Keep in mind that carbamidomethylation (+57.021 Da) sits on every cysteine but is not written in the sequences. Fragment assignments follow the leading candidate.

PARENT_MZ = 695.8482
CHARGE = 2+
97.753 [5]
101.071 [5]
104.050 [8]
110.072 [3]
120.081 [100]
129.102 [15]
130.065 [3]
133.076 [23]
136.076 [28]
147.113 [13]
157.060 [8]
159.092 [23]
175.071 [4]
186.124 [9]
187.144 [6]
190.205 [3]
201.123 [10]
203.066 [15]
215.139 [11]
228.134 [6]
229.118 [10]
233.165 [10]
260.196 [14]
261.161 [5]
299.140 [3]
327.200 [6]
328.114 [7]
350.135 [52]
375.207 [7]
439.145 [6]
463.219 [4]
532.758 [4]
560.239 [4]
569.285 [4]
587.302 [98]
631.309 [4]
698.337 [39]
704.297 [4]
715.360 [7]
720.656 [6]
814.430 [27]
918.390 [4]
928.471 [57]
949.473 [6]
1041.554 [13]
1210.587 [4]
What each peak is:
- 147.113: y1 +K
- 260.196: y2 +L
- 587.302: y5 +PDD
- 715.360: y6 +Q
- 814.430: y7 +V
- 928.471: y8 +N
- 1041.554: y9 +L
- 203.066: b2 +SD
- 350.135: b3 +F
- 463.219: b4 +L
- 129.102: y1-H2O
- 698.337: y6-NH3
- 560.239: b5-NH3
- 175.071: a2
- 201.123: DL-CO internal
- 228.134: LN internal
- 229.118: DL internal
- 233.165: FL-CO internal
- 261.161: FL internal
- 327.200: LNV internal
- 328.114: PDD internal
- 101.071: Q immonium
- 120.081: F immonium
Peptide: SDFLNVQPDDLK (near certain, 99%)
Modified residues: none
Calculated mass: 1389.6776 Da
Mass error: +3.0 ppm
Intensity explained: 74%
Taxon: Flavobacterium johnsoniae
Residues whose order the peaks leave open: S1-D2, P8-D10

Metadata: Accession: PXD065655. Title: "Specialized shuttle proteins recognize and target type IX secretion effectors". Sample origin: Flavobacterium johnsoniae. The sample: strain: CJ1827 (streptomycin-resistant derivative of ATCC 17061); material: cell lysate; medium: Casitone Yeast Extract (CYE); extract: anti-GFP co-immunoprecipitation after DSSO cross-linking. The enzyme used for digestion was trypsin. The mass spectrometer used for acquisition was Q Exactive Plus. Processing: isotope clusters collapsed and converted to charge 1; other peaks left as measured.